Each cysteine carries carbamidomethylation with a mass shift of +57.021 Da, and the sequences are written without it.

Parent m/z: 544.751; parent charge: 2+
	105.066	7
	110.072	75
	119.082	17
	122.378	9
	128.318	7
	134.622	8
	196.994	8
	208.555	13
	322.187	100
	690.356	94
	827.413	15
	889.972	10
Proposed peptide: TCHPVGDFR
Certainty: fairly confident
Modifications: only the fixed ones
Calculated mass: 1087.4869 Da
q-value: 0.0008
Protein: Low-density lipoprotein receptor-related protein 2 (LRP2, P98164)
Protein positions: 3718-3726
Species: Homo sapiens
Identified fragments:
	105.066	7 = unknown
	110.072	75 = immonium H
	119.082	17 = unknown
	122.378	9 = unknown
	128.318	7 = unknown
	134.622	8 = unknown
	196.994	8 = unknown
	208.555	13 = unknown
	322.187	100 = y(2)
	690.356	94 = y(6)
	827.413	15 = y(7)
	889.972	10 = unknown

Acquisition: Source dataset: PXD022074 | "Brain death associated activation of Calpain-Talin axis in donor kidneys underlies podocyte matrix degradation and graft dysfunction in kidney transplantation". Species: Homo sapiens. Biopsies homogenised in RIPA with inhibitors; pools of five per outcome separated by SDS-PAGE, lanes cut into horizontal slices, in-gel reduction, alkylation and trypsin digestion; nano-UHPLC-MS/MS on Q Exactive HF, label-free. Conditions of this sample: run type: fraction series; material: kidney cortex biopsy, pooled; fraction: gel slice 02. The digest was prepared with trypsin. The spectra were recorded on Q Exactive HF.